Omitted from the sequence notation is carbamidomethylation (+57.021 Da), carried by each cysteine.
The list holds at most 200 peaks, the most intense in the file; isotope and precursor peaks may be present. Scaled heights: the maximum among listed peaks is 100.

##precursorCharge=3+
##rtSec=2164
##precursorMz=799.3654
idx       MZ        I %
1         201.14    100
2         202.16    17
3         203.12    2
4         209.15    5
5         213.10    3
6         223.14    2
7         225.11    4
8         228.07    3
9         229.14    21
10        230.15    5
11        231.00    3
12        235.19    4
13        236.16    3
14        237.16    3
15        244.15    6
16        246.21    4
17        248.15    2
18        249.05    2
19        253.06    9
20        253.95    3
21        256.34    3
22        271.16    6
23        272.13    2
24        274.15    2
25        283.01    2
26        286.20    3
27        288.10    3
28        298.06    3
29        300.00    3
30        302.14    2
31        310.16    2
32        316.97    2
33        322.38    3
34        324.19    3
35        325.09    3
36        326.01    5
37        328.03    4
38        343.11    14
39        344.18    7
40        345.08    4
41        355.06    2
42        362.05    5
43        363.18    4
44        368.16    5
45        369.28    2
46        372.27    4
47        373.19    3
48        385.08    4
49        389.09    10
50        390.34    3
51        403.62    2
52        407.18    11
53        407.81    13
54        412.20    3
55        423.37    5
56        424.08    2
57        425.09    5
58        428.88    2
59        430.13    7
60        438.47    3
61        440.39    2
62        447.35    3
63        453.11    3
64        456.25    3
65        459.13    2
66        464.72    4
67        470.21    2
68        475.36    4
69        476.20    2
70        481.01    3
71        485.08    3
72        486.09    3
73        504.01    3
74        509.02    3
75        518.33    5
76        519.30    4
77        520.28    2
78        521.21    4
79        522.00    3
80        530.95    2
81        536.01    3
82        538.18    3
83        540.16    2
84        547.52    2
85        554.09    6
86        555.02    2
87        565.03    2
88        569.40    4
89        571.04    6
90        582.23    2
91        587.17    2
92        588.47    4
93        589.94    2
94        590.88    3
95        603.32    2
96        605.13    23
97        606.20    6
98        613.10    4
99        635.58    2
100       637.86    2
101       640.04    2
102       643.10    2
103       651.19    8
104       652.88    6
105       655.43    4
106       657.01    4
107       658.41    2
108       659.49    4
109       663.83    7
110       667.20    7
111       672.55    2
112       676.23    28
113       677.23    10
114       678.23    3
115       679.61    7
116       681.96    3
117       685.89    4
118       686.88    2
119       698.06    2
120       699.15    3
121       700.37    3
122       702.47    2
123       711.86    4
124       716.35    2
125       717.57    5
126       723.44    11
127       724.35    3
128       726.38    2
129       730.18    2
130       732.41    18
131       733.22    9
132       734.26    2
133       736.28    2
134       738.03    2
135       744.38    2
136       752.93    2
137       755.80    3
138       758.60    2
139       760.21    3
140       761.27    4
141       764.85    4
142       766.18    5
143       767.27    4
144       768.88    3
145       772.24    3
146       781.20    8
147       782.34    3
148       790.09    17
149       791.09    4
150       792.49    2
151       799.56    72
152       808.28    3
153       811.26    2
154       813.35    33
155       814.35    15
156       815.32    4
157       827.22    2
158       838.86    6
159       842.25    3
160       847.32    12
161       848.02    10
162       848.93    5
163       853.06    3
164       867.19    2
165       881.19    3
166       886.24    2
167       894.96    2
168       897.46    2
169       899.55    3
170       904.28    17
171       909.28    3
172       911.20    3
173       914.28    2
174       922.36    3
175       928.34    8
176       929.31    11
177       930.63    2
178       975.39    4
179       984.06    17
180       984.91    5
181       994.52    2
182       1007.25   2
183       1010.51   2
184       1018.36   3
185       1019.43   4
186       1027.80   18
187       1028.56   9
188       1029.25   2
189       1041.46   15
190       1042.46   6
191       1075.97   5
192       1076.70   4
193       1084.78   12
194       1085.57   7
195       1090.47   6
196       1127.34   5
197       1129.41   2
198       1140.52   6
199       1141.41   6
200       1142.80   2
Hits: {"DINSCIDDHGEVLDHASETLR": 0.99}
Modifications: only the fixed ones
Monoisotopic mass: 2395.0710 Da
Error: +1.4 ppm
Share of listed intensity explained: 40%
Backbone bonds with an ion: 17 of 20
Protein: Putative endonuclease MutS2 (mutSB, P94545)
Measured neutral mass: 2395.074 Da
Fragment ions: 288.10 y2, 389.09 y3, 518.33 y4, 605.13 y5, 676.23 y6, 813.35 y7, 407.18 y7 2+, 928.34 y8, 1041.46 y9, 1140.52 y10, 732.41 y13 2+, 790.09 y14 2+, 847.32 y15 2+, 904.28 y16 2+, 984.06 y17 2+, 1027.80 y18 2+, 1084.78 y19 2+, 229.14 b2, 343.11 b3, 430.13 b4, 1127.34 b10, 201.14 a2, 723.44 y19 3+ or y13-H2O 2+, 606.20 y5 isotope, 677.23 y6 isotope, 814.35 y7 isotope, 1042.46 y9 isotope

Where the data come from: Taxonomy: Bacillus subtilis subsp. subtilis NCIB 3610 = ATCC 6051 = DSM 10. Conditions of this sample: strain: NCIB 3610; material: pellicle biofilm cells; time: 32 h. Digestion was done with trypsin. The fragments were produced by HCD. Fragments were measured at unit resolution, so match them within 0.5 m/z.